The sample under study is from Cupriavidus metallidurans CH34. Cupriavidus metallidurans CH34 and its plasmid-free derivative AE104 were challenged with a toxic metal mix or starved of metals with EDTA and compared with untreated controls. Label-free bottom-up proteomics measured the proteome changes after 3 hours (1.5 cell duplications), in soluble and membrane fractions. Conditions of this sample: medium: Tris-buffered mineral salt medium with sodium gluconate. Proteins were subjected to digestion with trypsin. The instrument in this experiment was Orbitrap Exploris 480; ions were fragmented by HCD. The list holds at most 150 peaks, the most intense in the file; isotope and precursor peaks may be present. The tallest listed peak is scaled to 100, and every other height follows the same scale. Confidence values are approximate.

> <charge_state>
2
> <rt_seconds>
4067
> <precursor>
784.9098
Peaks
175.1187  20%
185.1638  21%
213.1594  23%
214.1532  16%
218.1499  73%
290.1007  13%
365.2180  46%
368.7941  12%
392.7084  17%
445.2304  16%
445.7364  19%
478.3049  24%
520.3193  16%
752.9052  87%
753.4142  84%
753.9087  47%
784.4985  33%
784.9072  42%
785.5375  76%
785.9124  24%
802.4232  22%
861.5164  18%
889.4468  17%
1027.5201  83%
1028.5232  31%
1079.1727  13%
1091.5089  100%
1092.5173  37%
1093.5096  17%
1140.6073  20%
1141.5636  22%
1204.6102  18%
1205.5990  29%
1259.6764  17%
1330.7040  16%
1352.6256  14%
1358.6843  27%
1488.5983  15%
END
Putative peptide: RAM[Oxidation]QVSLSSDLFAK
Probability correct: 90%
Modified residues: oxidation on M3 | Molecular formula: C67H113N19O22S | Precursor mass error: +1.4 ppm | Explained intensity: 53% | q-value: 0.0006 | Taxon: Cupriavidus metallidurans | Observed mass: 1567.805 Da | Order taken from the database: R1-L7, S9-D10, A13-K14
Interpreted peaks: y2 at 218.15, internal SSD at 290.10, y3 at 365.22, b7-H2O^2+ at 392.71, b8^2+ at 445.23, y4 at 478.30, precursor-CH4SO^2+ at 752.91, precursor^2+ at 784.91, b7 at 802.42, b8 at 889.45, b10-CH4SO at 1027.52, b10-CH4SO 13C at 1028.52, b10 at 1091.51, b10 13C at 1092.52, b11-CH4SO at 1140.61, b11 at 1204.61